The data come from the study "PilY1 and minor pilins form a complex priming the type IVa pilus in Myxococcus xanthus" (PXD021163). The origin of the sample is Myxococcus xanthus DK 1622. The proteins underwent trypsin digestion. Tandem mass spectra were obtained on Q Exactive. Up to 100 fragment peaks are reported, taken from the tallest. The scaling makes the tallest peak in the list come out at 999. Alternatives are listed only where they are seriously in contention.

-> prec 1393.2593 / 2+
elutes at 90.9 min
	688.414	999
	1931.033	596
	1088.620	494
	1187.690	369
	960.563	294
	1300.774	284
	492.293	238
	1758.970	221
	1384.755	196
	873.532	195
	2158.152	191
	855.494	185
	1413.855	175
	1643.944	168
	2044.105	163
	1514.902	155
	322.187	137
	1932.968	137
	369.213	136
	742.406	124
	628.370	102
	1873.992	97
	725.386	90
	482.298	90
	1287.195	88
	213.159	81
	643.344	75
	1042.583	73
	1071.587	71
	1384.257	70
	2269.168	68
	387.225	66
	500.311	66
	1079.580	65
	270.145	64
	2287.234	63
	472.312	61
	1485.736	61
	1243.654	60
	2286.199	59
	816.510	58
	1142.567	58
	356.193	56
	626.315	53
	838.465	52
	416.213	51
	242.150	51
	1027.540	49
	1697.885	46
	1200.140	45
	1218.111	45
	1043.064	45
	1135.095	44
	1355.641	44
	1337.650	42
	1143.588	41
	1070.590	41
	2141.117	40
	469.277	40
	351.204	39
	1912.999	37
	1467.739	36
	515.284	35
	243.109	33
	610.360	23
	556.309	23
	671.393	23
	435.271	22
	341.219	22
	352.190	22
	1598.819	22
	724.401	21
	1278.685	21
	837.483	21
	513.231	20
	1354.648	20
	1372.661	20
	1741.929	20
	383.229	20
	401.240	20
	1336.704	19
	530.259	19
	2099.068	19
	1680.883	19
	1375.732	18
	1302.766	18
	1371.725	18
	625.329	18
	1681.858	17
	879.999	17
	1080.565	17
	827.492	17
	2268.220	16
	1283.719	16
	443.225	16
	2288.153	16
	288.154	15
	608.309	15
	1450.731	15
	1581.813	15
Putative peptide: IVSSLQNLGDDETLLVQSGKPVGIFR
Confidence: near certain, 99%
Modifications: none
Formula: C123H205N33O40
Theoretical neutral mass: 2784.5022 Da
Bonds covered: 23 of 25
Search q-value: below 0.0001
Protein match: Urocanate hydratase (hutU, Q1D4A7)
Position in protein: 61-86
Residues the ladder does not order: P21-V22, F25-R26
Matched peaks:
213.159 b2
242.150 int. LQ
243.109 int. QN
270.145 int. SSL-H2O
288.154 int. SSL
322.187 y2
341.219 int. LVQ
356.193 int. LQN
369.213 b4-H2O
387.225 b4
416.213 int. SSLQ
435.271 y3
443.225 int. SLQN
469.277 int. LQNL
472.312 a5
482.298 b5-H2O
492.293 y4
500.311 b5
610.360 b6-H2O
628.370 b6
671.393 y6-NH3
688.414 y6
724.401 b7-H2O
725.386 b7-NH3
742.406 b7
816.510 y7
827.492 a8
837.483 b8-H2O
838.465 b8-NH3
855.494 b8
873.532 y8
879.999 y16++
960.563 y9
1027.540 b10
1071.587 y10-NH3
1079.580 y20++
1088.620 y10
1135.095 y21-NH3++
1142.567 b11
1187.690 y11
1200.140 y22++
1243.654 y23++
1278.685 y24-NH3++
1287.195 y24++
1300.774 y12
1336.704 y25++
1354.648 b13-H2O
1355.641 b13-NH3
1372.661 b13
1384.257 prec-H2O++
1384.755 prec-NH3++
1413.855 y13
1467.739 b14-H2O
1485.736 b14
1514.902 y14
1581.813 b15-NH3
1598.819 b15
1643.944 y15
1680.883 b16-NH3
1697.885 b16
1741.929 y16-NH3
1758.970 y16
1873.992 y17
1912.999 b18
1931.033 y18
2044.105 y19
2141.117 y20-NH3
2158.152 y20
2268.220 y21-H2O
2269.168 y21-NH3
2286.199 y21